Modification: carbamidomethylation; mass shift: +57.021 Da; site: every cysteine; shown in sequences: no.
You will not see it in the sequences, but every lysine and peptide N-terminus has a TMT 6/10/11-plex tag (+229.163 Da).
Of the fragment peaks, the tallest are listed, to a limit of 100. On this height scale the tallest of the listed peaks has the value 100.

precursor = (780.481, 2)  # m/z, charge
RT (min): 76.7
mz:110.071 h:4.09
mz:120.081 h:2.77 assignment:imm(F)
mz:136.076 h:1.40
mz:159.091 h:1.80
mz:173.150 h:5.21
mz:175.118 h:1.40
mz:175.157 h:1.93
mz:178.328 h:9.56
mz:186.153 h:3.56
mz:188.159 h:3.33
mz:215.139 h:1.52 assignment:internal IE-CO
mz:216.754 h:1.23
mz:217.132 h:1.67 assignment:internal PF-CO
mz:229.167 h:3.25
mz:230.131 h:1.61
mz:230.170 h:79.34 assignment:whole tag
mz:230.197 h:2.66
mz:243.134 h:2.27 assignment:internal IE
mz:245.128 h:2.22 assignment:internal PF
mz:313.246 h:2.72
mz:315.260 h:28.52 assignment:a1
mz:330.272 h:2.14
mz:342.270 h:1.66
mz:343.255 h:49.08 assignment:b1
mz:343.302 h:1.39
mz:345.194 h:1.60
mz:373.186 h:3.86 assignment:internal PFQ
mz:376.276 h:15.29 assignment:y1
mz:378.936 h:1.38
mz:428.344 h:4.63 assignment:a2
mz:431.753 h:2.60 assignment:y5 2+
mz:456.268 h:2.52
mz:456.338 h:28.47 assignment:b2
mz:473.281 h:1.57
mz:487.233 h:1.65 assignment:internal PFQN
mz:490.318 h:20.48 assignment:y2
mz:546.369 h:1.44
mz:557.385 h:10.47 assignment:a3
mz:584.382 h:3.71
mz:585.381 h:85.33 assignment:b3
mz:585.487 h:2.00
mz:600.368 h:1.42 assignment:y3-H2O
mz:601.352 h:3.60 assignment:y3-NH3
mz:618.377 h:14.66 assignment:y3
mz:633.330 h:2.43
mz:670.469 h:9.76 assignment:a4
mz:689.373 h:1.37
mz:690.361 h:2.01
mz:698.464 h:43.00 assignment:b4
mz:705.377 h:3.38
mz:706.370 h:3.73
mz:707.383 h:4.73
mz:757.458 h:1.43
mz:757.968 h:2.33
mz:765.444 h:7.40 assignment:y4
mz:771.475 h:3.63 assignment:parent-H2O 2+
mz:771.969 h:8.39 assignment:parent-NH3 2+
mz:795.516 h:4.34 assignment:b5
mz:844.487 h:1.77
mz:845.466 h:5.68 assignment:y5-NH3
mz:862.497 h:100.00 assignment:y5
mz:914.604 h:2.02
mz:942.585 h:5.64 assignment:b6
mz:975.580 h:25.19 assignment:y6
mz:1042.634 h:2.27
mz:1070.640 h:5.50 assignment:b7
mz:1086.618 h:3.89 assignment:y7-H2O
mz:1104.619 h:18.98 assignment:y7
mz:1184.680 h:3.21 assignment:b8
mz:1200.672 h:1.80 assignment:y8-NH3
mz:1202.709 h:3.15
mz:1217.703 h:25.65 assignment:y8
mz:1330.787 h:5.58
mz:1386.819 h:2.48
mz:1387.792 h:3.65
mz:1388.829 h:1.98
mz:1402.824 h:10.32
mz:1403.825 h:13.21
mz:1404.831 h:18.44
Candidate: IIELPFQNK
Reliability: firm, 99%
Lower-ranked matches: nothing close
Mods: only the fixed ones
Chemical formula: C68[13C]8H124N14[15N]2O18
Calculated monoisotopic mass: 1558.9489 Da
Protein match: Serpin B5 (SERPINB5, P36952)
Location: 216-224
Species: Homo sapiens

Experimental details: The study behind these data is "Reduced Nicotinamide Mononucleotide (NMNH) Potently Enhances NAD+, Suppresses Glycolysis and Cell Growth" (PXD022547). The sample is from Homo sapiens. Recorded for this sample: material: cultured cells. Digestion of the proteins employed trypsin. Instrument: Orbitrap Fusion Lumos, HCD.